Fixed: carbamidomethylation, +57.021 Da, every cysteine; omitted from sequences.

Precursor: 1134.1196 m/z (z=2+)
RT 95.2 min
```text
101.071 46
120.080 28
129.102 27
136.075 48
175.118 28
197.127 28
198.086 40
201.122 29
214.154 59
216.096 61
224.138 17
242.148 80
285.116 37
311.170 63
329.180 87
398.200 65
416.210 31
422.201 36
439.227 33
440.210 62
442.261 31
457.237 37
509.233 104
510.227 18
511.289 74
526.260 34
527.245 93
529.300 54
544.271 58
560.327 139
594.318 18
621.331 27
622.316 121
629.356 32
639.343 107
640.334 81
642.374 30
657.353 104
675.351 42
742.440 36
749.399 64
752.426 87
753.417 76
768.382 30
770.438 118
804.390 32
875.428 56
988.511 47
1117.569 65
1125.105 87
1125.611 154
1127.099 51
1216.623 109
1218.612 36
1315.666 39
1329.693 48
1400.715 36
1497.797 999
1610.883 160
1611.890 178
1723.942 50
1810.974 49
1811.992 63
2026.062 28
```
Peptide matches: {"QLSQSLLPAIVELAEDAKWR": "99%"}
Modifications: none
Formula: C102H167N27O31
Calculated mass: 2266.2321 Da
Precursor error: -3.3 ppm
Backbone bonds with an ion: 15 of 19
Precursor neutral mass: 2266.225 Da
Order not fixed by the main ion series: Q1-L2, P8-A9, A17-W19
Fragment annotation: y13 = 1497.80, y14 13C = 1611.89, y14 = 1610.88, precursor-17^2 = 1125.61, y4 = 560.33, b7 = 770.44, y10 = 1216.62, b6-18 = 639.34, b6 = 657.35, b5-17 = 527.25, b7-18 = 752.43, precursor-18^2 = 1125.11, b3 = 329.18, b6-17 = 640.33, b2 = 242.15, b7-17 = 753.42, y9 = 1117.57, y13^2 = 749.40, b3-18 = 311.17, y16 13C = 1811.99, b4-17 = 440.21, int(SQ) = 216.10, a2 = 214.15, b5 = 544.27, y7 = 875.43, y15 = 1723.94, y16 = 1810.97, y11 = 1329.69, y8 = 988.51, a1 = 101.07, y5 = 675.35, int(SQ-18) = 198.09, b4 = 457.24, a7 = 742.44, b5-18 = 526.26, b4-18 = 439.23, a6 = 629.36, y6 = 804.39, int(QSLL) = 442.26, int(LSQS) = 416.21, int(LS) = 201.12, y1 = 175.12, y18 = 2026.06, b2-18 = 224.14

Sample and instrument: The biological source of the sample is Homo sapiens. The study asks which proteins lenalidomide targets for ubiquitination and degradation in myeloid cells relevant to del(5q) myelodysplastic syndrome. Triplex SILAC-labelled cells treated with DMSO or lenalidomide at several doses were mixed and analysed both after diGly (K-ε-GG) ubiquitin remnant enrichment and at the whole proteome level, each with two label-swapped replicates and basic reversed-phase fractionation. Conditions of this sample: extract: whole proteome; method: triplex SILAC (light/medium/heavy), basic reversed-phase fractionation, Q Exactive; silac mix: light lenalidomide 1 uM, medium lenalidomide 10 uM, heavy DMSO; fraction: 23. Enzymatic digestion was performed using trypsin. Fragmented using HCD.